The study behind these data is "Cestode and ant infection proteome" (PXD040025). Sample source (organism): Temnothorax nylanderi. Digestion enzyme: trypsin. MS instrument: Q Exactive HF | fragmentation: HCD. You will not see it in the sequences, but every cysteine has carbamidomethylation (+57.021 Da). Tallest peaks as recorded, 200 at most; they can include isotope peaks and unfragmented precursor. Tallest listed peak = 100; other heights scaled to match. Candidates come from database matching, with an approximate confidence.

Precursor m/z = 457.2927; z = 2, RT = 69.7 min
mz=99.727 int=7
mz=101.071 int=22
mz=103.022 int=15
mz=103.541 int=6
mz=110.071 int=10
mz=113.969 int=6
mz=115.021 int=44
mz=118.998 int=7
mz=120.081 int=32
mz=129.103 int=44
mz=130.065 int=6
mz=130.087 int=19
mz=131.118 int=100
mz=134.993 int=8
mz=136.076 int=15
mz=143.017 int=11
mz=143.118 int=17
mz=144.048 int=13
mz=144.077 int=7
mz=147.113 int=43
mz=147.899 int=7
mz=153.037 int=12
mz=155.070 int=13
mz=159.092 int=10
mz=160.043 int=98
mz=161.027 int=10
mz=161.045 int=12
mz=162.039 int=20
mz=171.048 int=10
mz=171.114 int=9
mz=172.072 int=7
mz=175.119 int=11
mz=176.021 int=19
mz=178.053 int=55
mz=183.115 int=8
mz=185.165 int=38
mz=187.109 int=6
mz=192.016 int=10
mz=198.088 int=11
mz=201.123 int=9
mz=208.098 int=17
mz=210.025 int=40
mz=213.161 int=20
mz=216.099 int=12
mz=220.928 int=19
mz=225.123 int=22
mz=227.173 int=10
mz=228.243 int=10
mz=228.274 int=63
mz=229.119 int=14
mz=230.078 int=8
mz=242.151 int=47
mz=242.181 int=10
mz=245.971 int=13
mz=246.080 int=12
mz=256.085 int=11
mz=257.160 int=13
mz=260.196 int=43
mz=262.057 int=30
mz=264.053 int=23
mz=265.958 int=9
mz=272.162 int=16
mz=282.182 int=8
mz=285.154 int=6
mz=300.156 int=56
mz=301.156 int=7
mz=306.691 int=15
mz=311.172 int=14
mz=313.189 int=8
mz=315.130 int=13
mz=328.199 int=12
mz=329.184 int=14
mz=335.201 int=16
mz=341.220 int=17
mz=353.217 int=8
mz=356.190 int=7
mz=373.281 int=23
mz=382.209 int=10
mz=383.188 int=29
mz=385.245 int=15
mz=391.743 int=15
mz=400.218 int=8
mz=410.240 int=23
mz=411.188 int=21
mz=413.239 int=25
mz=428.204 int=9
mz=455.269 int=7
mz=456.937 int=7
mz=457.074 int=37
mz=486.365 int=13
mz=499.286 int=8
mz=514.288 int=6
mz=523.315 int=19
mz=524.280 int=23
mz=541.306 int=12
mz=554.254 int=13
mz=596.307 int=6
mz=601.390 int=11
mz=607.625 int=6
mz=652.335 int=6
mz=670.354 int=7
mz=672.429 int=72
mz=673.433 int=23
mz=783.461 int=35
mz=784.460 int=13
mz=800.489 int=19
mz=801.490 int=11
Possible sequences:
- LQADIILK	90%
Theoretical neutral mass: 912.5644 Da
Bonds covered: 7 of 7
Measured neutral mass: 912.571 Da
Order not shown by the fragments: none
Marked peaks: y6 672.43; int ADI 300.16; b2 242.15; y1-H2O 129.10; y2 260.20; y1 147.11; y7-NH3 783.46; int ADII 413.24; y3 373.28; y6 M+1 673.43; Q immonium 101.07; b2-NH3 225.12; b4-NH3 411.19; y7 800.49; y1-NH3 130.09; y7-H2O++ 391.74; int QAD 315.13; y7-NH3 M+1 784.46; y4 486.37; y7 M+1 801.49; y5 601.39; b3 313.19; int ADI M+1 301.16